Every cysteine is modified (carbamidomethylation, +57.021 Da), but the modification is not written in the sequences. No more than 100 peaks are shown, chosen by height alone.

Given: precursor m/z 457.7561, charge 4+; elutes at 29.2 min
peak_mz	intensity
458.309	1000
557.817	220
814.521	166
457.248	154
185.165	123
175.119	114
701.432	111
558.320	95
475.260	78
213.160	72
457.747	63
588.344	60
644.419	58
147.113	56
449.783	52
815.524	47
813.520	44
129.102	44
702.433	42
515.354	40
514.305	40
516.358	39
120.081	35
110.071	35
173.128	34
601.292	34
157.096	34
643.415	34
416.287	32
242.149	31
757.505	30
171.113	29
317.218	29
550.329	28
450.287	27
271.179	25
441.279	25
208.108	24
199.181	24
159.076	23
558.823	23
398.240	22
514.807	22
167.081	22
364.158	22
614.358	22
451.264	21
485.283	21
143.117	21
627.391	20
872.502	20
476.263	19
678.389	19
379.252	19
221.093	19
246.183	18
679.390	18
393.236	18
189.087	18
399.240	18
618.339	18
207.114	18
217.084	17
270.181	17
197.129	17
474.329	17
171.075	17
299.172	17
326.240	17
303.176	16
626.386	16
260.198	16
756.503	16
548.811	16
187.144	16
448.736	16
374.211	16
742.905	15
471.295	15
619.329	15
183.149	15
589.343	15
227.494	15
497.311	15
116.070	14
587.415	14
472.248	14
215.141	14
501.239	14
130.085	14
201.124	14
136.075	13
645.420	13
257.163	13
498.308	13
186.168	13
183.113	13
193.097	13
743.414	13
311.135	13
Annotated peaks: 557.817 y9^2 | 175.119 y1 | 558.320 y9^2+i | 449.783 y7^2 | 514.305 y8^2 | 601.292 b5 | 450.287 y7^2+i | 558.823 y9^2+2i | 514.807 y8^2+i | 614.358 y10^2 | 393.236 y6^2 | 303.176 y2 | 548.811 y9-18^2 | 742.905 y12^2 | 472.248 b4 | 743.414 y12^2+i
Candidates, best first:
1) NTKQEISEINRVIQR (almost certain, 99%)
Mods: none
Molecular formula: C76H134N26O26
Calculated monoisotopic mass: 1826.9963 Da
Bonds covered: 9 of 14
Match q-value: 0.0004
Residues the ladder does not order: N1-K3, N10-I13
Probably co-isolated: VGLQVVAVK (2+, m/z 456.80): 147.113 y1 | 157.096 b2 | 270.181 b3 | 317.218 y3 | 398.240 b4 | 416.287 y4 | 515.354 y5 | 643.415 y6 | 813.520 y8

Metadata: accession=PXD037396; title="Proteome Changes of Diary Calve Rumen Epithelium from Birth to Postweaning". Organism of origin: Bos taurus. Sample conditions: strain: Holstein; material: rumen epithelium. The protease used was trypsin. Fragmentation by HCD; spectra measured on Q Exactive HF.